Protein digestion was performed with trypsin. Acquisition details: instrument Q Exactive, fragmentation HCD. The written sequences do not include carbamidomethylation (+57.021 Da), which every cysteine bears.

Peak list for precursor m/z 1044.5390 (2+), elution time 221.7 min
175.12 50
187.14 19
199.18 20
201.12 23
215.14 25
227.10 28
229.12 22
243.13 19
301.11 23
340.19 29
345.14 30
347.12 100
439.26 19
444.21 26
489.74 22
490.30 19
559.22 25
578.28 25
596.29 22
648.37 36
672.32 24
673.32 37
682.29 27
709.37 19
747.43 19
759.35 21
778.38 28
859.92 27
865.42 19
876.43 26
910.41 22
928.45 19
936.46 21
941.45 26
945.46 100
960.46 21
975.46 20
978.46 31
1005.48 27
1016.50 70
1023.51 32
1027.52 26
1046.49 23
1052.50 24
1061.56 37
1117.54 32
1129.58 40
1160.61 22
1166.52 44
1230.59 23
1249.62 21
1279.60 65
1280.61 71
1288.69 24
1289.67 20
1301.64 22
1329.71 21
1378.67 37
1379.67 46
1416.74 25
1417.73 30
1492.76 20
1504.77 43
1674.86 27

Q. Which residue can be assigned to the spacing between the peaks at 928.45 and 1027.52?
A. The spacing comes out at 99.07. That corresponds to valine (V), residue mass 99.07.

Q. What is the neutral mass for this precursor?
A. 2087.063 Da = 2 × (m/z − 1.00728).

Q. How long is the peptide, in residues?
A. 21 residues long.

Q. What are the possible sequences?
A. DGAGLGLSEQVDQAVSATLTR
Estimated confidence: 0.99

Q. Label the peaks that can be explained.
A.
mz,ion
175.12,y1
490.30,y4
648.37,y6
747.43,y7
1061.56,y10
1160.61,y11
1288.69,y12
1417.73,y13
709.37,y13(2+)
1504.77,y14
1674.86,y16
301.11,b4
928.45,b10
1027.52,b11
345.14,internal-SEQ
444.21,internal-SEQV

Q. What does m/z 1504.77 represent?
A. For m/z 1504.77, the assignment is y14: the last 14 residues (SEQVDQAVSATLTR), charge 1+.